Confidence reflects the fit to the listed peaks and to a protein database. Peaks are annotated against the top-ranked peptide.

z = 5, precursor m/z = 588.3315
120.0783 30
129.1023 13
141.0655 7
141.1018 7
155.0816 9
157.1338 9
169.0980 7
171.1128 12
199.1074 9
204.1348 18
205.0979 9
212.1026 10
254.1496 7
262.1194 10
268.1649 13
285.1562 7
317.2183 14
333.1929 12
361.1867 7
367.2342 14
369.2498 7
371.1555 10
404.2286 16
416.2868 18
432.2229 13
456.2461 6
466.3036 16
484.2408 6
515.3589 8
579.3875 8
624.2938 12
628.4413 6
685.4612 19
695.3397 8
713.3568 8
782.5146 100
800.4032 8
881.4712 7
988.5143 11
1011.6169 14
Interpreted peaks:
y2 +GK: 204.1348
y3 +I: 317.2183
y4 +V: 416.2868
y5 +V: 515.3589
y6 +L: 628.4413
y7 +G: 685.4612
y8 +P: 782.5146
y11 +GTA: 1011.6169
b2 +FG: 205.0979
b3 +G: 262.1194
b4 +V: 361.1867
b5 +A: 432.2229
b11: 988.5143
y1-18: 129.1023
b8-18: 713.3568
b9-18: 800.4032
a4: 333.1929
a5: 404.2286
int(AP-28): 141.1018
int(PG): 155.0816
int(AP): 169.0980
int(VA): 171.1128
int(PT): 199.1074
int(VAP): 268.1649
int(GGVA): 285.1562
int(PGLV): 367.2342
int(GLVV): 369.2498
int(PTDG): 371.1555
int(PGLVV): 466.3036
int(PTDGI): 484.2408
int(PGLVVI): 579.3875
Imm-F: 120.0783
Rank 1: FGGVAPTTSVALGTALPTDGIGTAPGLVVIGK, probability 0.90
Mods: none | Formula: C133H221N33O41 | Mass error: -0.4 ppm | Matched intensity: 87% | Cleavages seen: 13 of 31 | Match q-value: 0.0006 | Protein match: IPTL-CTERM protein sorting domain-containing protein (MELA_00855, A0A564ZIL9) | Residues: 174-205 | Species: Candidatus Methylomirabilis | Observed mass: 2936.621 Da | Order not fixed by the main ion series: F1-G2, P6-A11, L12-I21, G22-A24, G31-K32

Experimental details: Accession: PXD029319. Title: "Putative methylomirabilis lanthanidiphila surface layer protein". Derived from Candidatus Methylomirabilis lanthanidiphila. Experimental condition: material: enriched S-layer patches from bioreactor enrichment culture; medium: nitrite mineral medium with methane; extract: S-layer enrichment (SDS boiling, ultracentrifugation). Protein cleavage by trypsin. The experiment used Q Exactive as its mass spectrometer.